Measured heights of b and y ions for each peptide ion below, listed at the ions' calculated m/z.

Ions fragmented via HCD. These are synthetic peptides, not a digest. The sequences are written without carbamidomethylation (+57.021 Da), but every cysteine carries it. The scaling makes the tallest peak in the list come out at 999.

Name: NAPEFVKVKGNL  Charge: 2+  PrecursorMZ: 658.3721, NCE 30
186.087; 100 (b2),
246.145; 10 (y2),
283.140; 40 (b3),
412.183; 10 (b4),
431.261; 60 (y4),
452.784; 30 (y8²⁺),
517.306; 30 (y9²⁺),
530.330; 50 (y5),
565.832; 999 (y10²⁺),
592.825; 20 (b11²⁺),
601.351; 100 (y11²⁺),
757.493; 60 (y7),
885.483; 20 (b8),
904.561; 110 (y8),
1033.604; 40 (y9),
1130.657; 150 (y10)

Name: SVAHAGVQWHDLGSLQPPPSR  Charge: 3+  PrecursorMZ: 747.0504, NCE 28
175.119; 30 (y1),
187.108; 90 (b2),
258.145; 30 (b3),
277.158; 100 (y5²⁺),
359.204; 40 (y3),
395.204; 120 (b4),
456.257; 120 (y4),
466.241; 140 (b5),
523.262; 120 (b6),
537.267; 110 (b10²⁺),
553.309; 999 (y5),
594.781; 350 (b11²⁺),
622.331; 60 (b7),
651.323; 200 (b12²⁺),
652.341; 110 (y12²⁺),
679.834; 120 (b13²⁺),
681.368; 180 (y6),
723.350; 160 (b14²⁺),
745.381; 50 (y13²⁺),
750.389; 100 (b8),
779.892; 110 (b15²⁺),
794.452; 90 (y7),
809.410; 50 (y14²⁺),
843.921; 480 (b16²⁺),
858.944; 10 (y15²⁺),
881.484; 90 (y8),
887.455; 170 (y16²⁺),
892.447; 20 (b17²⁺),
922.974; 220 (y17²⁺),
936.469; 100 (b9),
938.505; 230 (y9),
991.503; 90 (y18²⁺),
1027.022; 90 (y19²⁺),
1051.589; 110 (y10),
1166.616; 160 (y11),
1303.675; 30 (y12)

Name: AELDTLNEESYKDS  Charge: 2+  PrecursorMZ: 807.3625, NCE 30
106.050; 20 (y1),
201.087; 999 (b2),
221.077; 70 (y2),
314.171; 140 (b3),
349.172; 400 (y3),
429.198; 110 (b4),
512.235; 230 (y4),
530.246; 140 (b5),
593.267; 10 (y10²⁺),
599.267; 230 (y5),
643.330; 50 (b6),
728.310; 150 (y6),
757.373; 10 (b7),
857.352; 140 (y7),
886.415; 30 (b8),
971.395; 390 (y8),
1084.479; 190 (y9),
1102.490; 10 (b10),
1185.527; 230 (y10),
1300.554; 290 (y11),
1413.638; 150 (y12)

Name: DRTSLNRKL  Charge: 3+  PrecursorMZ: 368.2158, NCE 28
132.102; 130 (y1),
208.653; 20 (y3²⁺),
230.611; 10 (b4²⁺),
260.197; 40 (y2),
265.674; 60 (y4²⁺),
272.135; 100 (b2),
322.216; 50 (y5²⁺),
365.732; 30 (y6²⁺),
373.183; 180 (b3),
416.256; 40 (y7²⁺),
416.298; 110 (y3),
422.225; 180 (b7²⁺),
460.215; 999 (b4),
486.273; 609 (b8²⁺),
530.341; 749 (y4),
573.299; 110 (b5),
643.425; 80 (y5),
687.342; 30 (b6),
730.457; 20 (y6)

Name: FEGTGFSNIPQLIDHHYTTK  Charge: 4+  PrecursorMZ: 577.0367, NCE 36
147.113; 300 (y1),
248.160; 210 (y2),
277.118; 240 (b2),
325.169; 40 (y5²⁺),
334.140; 70 (b3),
349.208; 250 (y3),
393.698; 170 (y6²⁺),
451.570; 120 (y11³⁺),
492.209; 180 (b5),
507.754; 40 (y8²⁺),
512.271; 250 (y4),
564.296; 150 (y9²⁺),
628.325; 90 (y10²⁺),
639.277; 80 (b6),
649.330; 300 (y5),
676.852; 999 (y11²⁺),
726.309; 30 (b7),
733.394; 40 (y12²⁺),
786.389; 340 (y6),
840.352; 140 (b8),
901.416; 260 (y7),
1014.500; 260 (y8),
1127.584; 390 (y9),
1255.643; 30 (y10),
1352.696; 100 (y11)

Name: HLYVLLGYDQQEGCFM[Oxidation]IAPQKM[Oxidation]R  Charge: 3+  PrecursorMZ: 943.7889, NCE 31
175.119; 127 (y1),
251.150; 999 (b2),
322.154; 63 (y2),
338.184; 143 (y5²⁺),
414.214; 317 (b3),
513.282; 270 (b4),
626.366; 270 (b5),
675.361; 587 (y5),
739.450; 238 (b6),
746.398; 380 (y6),
796.472; 159 (b7),
859.482; 127 (y7),
959.535; 79 (b8),
985.942; 79 (b16²⁺),
1017.448; 79 (y16²⁺),
1045.958; 143 (y17²⁺),
1074.562; 63 (b9),
1102.500; 127 (y18²⁺),
1202.620; 79 (b10),
1290.108; 111 (y21²⁺),
1370.638; 95 (y11),
1516.743; 63 (b13)

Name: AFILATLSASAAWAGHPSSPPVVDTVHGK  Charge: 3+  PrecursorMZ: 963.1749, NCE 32
147.113; 40 (y1),
204.134; 70 (y2),
219.113; 969 (b2),
332.197; 889 (b3),
341.193; 639 (y3),
440.262; 70 (y4),
445.281; 280 (b4),
516.318; 110 (b5),
524.793; 50 (y10²⁺),
541.309; 220 (y5),
617.366; 80 (b6),
656.336; 140 (y6),
728.881; 40 (y14²⁺),
755.405; 110 (y7),
757.392; 80 (y15²⁺),
792.910; 30 (y16²⁺),
885.950; 130 (y17²⁺),
921.468; 100 (y18²⁺),
951.526; 80 (y9),
956.987; 110 (y19²⁺),
1000.503; 140 (y20²⁺),
1036.021; 220 (y21²⁺),
1048.579; 460 (y10),
1079.537; 500 (y22²⁺),
1135.611; 80 (y11),
1136.079; 180 (y23²⁺),
1186.603; 290 (y24²⁺),
1222.122; 320 (y25²⁺),
1222.643; 500 (y12),
1278.664; 160 (y26²⁺),
1303.704; 50 (b13),
1319.695; 999 (y13),
1456.754; 60 (y14),
1513.776; 140 (y15),
1584.813; 60 (y16),
1770.892; 70 (y17)

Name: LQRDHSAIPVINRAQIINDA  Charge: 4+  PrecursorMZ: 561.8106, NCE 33
205.082; 280 (y2),
242.150; 10 (b2),
319.125; 100 (y3),
325.672; 70 (b5²⁺),
369.188; 280 (b6²⁺),
404.707; 999 (b7²⁺),
432.209; 20 (y4),
461.249; 849 (b8²⁺),
500.951; 20 (b13³⁺),
509.775; 110 (b9²⁺),
513.278; 40 (b4),
524.630; 20 (b14³⁺),
559.309; 130 (b10²⁺),
567.317; 210 (b15³⁺),
605.011; 40 (b16³⁺),
650.337; 40 (b5),
750.923; 10 (b13²⁺),
786.442; 30 (b14²⁺),
808.406; 180 (b7),
850.471; 320 (b15²⁺),
907.013; 200 (b16²⁺),
921.490; 390 (b8),
963.555; 30 (b17²⁺)

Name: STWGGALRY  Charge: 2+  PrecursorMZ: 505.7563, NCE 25
182.081; 30 (y1),
189.087; 220 (b2),
338.182; 30 (y2),
375.166; 20 (b3),
411.716; 639 (y7²⁺),
432.188; 20 (b4),
451.266; 70 (y3),
462.240; 40 (y8²⁺),
522.303; 50 (y4),
579.325; 270 (y5),
636.346; 999 (y6),
822.426; 649 (y7),
829.432; 30 (b8)